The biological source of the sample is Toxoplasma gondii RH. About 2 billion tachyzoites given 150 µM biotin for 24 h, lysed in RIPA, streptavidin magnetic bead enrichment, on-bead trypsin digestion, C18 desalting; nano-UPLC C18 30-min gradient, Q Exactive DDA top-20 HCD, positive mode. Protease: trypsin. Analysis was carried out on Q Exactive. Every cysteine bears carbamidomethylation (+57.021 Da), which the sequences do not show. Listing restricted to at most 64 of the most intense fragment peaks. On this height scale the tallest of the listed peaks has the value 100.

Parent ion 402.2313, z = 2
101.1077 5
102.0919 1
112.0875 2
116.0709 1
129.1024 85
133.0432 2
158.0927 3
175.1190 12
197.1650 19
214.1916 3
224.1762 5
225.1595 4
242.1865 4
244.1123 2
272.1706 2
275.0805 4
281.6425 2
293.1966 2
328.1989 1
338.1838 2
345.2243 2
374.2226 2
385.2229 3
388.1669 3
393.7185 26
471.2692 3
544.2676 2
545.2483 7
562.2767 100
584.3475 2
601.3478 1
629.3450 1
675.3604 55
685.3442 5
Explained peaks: 175.12: y1; 345.22: y3; 562.28: y5; 281.64: y5^2+; 675.36: y6; 338.18: y6^2+; 242.19: b2; 629.35: b6; 158.09: y1-NH3; 328.20: y3-NH3; 385.22: y4-NH3; 545.25: y5-NH3; 224.18: b2-H2O; 225.16: b2-NH3; 101.11: a1; 214.19: a2; 374.22: a3; 601.35: a6; 393.72: precursor-NH3^2+; 275.08: internal-CGG; 388.17: internal-ICGG; 112.09: imm. R-NH3; 133.04: imm. C(cam)
Candidate peptides:
1) KICGGLR [confident]
Modified residues: only the fixed ones; Molecular formula: C33H62N12O9S; Monoisotopic mass: 802.4483 Da; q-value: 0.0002; Source protein: Ribosomal protein L15 (BN1205_069230, B9PN66); Location: 109-115; Organism: Toxoplasma gondii; Observed mass: 802.448 Da; Order not shown by the fragments: C3-G4, G5-L6